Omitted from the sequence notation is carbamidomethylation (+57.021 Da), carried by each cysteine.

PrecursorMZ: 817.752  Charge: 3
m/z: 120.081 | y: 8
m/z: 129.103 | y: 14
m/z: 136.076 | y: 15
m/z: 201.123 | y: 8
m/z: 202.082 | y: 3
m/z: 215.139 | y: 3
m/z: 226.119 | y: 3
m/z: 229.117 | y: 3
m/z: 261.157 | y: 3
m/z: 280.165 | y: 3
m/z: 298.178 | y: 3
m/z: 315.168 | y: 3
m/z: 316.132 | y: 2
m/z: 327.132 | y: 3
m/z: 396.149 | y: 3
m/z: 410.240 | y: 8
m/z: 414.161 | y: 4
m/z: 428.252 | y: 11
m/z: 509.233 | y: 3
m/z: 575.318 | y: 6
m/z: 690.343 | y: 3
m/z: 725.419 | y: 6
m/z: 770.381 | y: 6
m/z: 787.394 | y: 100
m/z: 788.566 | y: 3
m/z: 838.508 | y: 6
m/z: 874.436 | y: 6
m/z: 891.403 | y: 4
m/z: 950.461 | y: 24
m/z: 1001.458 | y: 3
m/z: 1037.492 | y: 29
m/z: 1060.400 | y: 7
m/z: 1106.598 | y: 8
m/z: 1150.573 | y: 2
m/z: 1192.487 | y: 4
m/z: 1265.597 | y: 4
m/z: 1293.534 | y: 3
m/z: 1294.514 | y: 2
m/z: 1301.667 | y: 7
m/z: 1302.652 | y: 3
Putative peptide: ADKLPLSISNFDLSYPDNSLNK (secure)
Theoretical neutral mass: 2450.2329 Da | Explained intensity: 84% | Cleavages seen: 12 of 21 | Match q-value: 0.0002 | Protein match: Tudor and KH domain-containing protein homolog isoform X1 (LOC113508036, A0A7E5X0U6) | Protein positions: 522-543 | Precursor neutral mass: 2450.234 Da | Stretches of unproven order: A1-K3, P5-S7, S9-F11, N18-L20, N21-K22
Annotated peaks:
m/z: 120.081 | y: 8 | assignment: imm F
m/z: 129.103 | y: 14 | assignment: y1-H2O
m/z: 136.076 | y: 15 | assignment: imm Y
m/z: 201.123 | y: 8 | assignment: internal LS
m/z: 202.082 | y: 3 | assignment: internal SN
m/z: 215.139 | y: 3 | assignment: unknown
m/z: 226.119 | y: 3 | assignment: unknown
m/z: 229.117 | y: 3 | assignment: internal DL
m/z: 261.157 | y: 3 | assignment: y2
m/z: 280.165 | y: 3 | assignment: internal PLS-H2O
m/z: 298.178 | y: 3 | assignment: internal PLS
m/z: 315.168 | y: 3 | assignment: b3
m/z: 316.132 | y: 2 | assignment: unknown
m/z: 327.132 | y: 3 | assignment: internal PDN
m/z: 396.149 | y: 3 | assignment: unknown
m/z: 410.240 | y: 8 | assignment: b4-H2O
m/z: 414.161 | y: 4 | assignment: internal PDNS
m/z: 428.252 | y: 11 | assignment: b4
m/z: 509.233 | y: 3 | assignment: unknown
m/z: 575.318 | y: 6 | assignment: y5
m/z: 690.343 | y: 3 | assignment: y6
m/z: 725.419 | y: 6 | assignment: b7
m/z: 770.381 | y: 6 | assignment: y7-NH3
m/z: 787.394 | y: 100 | assignment: y7
m/z: 788.566 | y: 3 | assignment: unknown
m/z: 838.508 | y: 6 | assignment: b8
m/z: 874.436 | y: 6 | assignment: unknown
m/z: 891.403 | y: 4 | assignment: unknown
m/z: 950.461 | y: 24 | assignment: y8
m/z: 1001.458 | y: 3 | assignment: unknown
m/z: 1037.492 | y: 29 | assignment: y9
m/z: 1060.400 | y: 7 | assignment: unknown
m/z: 1106.598 | y: 8 | assignment: unknown
m/z: 1150.573 | y: 2 | assignment: y10
m/z: 1192.487 | y: 4 | assignment: unknown
m/z: 1265.597 | y: 4 | assignment: y11
m/z: 1293.534 | y: 3 | assignment: unknown
m/z: 1294.514 | y: 2 | assignment: unknown
m/z: 1301.667 | y: 7 | assignment: b12
m/z: 1302.652 | y: 3 | assignment: unknown

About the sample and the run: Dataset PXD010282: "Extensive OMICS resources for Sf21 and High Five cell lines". Species listed for the study: Spodoptera frugiperda and Trichoplusia ni. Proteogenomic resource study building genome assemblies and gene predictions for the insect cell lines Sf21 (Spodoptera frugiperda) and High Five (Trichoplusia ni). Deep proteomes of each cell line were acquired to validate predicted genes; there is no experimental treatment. The sample: strain: High Five; material: cells; extract: tryptic peptides, high pH reversed-phase prefractionated; method: MaxQuant Andromeda peak list, HCD FTMS. Digestion of the proteins employed trypsin. The peak lists were processed by MaxQuant, which moves fragments of known charge to their 1+ m/z.